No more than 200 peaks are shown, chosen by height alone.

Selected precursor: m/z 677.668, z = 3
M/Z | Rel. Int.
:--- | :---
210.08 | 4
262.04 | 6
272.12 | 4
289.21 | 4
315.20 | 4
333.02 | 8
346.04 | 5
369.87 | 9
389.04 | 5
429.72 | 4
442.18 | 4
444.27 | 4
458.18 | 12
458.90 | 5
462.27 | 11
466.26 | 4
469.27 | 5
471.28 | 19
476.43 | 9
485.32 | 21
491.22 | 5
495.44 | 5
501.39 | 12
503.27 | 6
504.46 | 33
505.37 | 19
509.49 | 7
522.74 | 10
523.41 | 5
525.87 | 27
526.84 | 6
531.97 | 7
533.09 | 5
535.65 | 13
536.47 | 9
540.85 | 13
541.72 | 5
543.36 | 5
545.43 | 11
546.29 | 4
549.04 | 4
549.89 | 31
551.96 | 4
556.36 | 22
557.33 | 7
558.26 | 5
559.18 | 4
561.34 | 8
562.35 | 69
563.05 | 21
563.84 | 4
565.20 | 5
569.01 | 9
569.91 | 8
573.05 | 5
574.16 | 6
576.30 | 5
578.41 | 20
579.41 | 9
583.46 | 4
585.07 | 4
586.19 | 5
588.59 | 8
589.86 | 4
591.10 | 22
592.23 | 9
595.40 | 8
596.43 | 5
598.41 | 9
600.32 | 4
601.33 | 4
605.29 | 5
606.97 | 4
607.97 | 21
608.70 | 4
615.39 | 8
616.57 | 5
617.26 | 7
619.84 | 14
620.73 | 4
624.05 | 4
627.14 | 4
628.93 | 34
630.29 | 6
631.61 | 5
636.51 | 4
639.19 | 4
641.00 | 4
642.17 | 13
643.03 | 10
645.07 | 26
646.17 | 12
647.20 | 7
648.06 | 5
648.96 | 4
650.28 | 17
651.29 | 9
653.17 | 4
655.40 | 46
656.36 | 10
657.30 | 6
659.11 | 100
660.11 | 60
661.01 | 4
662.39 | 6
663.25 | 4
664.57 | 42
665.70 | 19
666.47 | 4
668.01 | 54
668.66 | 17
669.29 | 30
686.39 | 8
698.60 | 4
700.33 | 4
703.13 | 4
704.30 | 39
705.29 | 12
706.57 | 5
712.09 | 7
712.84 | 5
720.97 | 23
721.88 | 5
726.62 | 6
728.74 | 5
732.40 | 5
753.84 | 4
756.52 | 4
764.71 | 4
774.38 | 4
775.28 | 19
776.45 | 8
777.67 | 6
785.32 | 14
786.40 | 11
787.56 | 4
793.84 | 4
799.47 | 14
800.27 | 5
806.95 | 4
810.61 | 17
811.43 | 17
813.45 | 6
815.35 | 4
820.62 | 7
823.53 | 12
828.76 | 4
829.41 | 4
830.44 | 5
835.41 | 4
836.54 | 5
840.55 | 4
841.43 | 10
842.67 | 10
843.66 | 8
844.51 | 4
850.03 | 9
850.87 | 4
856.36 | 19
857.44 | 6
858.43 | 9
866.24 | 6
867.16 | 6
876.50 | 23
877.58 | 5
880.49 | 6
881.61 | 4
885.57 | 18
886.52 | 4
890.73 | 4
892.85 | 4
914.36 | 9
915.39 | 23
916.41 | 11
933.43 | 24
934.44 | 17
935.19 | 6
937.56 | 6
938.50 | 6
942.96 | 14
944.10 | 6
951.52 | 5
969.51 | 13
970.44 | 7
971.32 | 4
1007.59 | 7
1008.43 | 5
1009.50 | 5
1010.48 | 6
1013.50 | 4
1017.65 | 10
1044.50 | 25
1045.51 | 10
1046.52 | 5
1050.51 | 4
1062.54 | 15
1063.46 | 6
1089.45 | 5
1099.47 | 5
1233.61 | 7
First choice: KGEGQGEIGIEGTAIEEADK
Posterior probability: 99%
Calculated mass: 2029.9804 Da
Matched intensity: 29%
Bonds covered: 11 of 19
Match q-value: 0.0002
Source protein: PCI domain-containing protein (CHLRE_14g632775v5, A0A2K3CYU3)
Identified fragments: 262.04 (y2), 333.02 (y3), 462.27 (y4), 485.32 (b10^2), 549.89 (b11^2), 578.41 (b12^2), 591.10 (y5), 592.23 (y5+i), 628.93 (b13^2), 655.40 (b14-H2O^2), 664.57 (b14^2), 669.29 (b7-NH3), 704.30 (y6), 705.29 (y6+i), 720.97 (b15^2), 775.28 (y7), 776.45 (y7+i), 785.32 (b16^2), 799.47 (b8), 850.03 (b17^2 or y17-H2O^2), 856.36 (b9), 857.44 (b9+i), 858.43 (y8-H2O), 876.50 (y8), 877.58 (y8+i), 885.57 (b18^2), 933.43 (y9), 934.44 (y9+i), 942.96 (b19^2 or y19-H2O^2), 969.51 (b10), 970.44 (b10+i), 1062.54 (y10), 1063.46 (y10+i)

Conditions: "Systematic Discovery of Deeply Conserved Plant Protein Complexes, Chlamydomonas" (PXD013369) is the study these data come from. Sample organism: Chlamydomonas reinhardtii. Sample details: run type: fraction series; strain: UTEX 2337 (cell wall-less); material: whole cells; extract: nuclear extract (CelLytic PN kit); method: size exclusion fractionation (BioSep-SEC-s4000), Orbitrap Fusion; fraction: 14. Cleaved with trypsin. Fragments were measured at unit resolution, so match them within 0.5 m/z.